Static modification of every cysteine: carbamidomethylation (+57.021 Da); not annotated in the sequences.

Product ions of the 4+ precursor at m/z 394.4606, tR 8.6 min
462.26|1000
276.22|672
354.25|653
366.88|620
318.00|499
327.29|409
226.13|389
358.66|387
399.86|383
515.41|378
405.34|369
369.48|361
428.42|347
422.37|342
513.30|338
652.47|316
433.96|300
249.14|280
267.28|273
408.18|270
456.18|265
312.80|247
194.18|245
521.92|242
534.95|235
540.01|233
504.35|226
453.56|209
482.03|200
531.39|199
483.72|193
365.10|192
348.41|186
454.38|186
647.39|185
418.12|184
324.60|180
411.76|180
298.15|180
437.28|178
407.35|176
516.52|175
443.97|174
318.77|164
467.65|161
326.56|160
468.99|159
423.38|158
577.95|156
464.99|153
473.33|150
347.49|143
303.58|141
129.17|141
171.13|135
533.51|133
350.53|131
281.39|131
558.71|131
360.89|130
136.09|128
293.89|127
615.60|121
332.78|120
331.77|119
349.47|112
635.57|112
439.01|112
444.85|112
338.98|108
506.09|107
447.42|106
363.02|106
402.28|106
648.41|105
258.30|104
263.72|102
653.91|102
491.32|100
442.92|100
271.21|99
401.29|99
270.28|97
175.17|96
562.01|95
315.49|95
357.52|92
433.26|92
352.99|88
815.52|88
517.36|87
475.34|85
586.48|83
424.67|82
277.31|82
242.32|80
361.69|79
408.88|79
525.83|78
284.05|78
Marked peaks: [(175.17, "y1+"), (276.22, "y2+"), (405.34, "y3+"), (533.51, "y4+"), (647.39, "y5+"), (462.26, "y7++"), (270.28, "b2+"), (401.29, "b3+"), (515.41, "b4+"), (652.47, "b5+"), (815.52, "b6+"), (464.99, "b7++"), (129.17, "a1+"), (242.32, "a2+"), (521.92, "b8++ or y8-H2O++"), (136.09, "imm Y"), (516.52, "b4+ M+1")]
Top hit: RLMNHYINKETR, secure, 99%
Modifications: none
Molecular formula: C67H111N23O19S
Precursor error: -0.9 ppm
Share of listed intensity explained: 22%
Order not fixed by the main ion series: R1-L2

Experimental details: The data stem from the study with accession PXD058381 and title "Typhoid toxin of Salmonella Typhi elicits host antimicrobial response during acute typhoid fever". Organism of origin: Homo sapiens. Recorded for this sample: material: blood plasma, immunodepleted of 14 abundant proteins. Cleavage enzyme: trypsin. Acquired on LTQ Orbitrap Elite with CID. Fragments were measured at unit resolution, so match them within 0.5 m/z.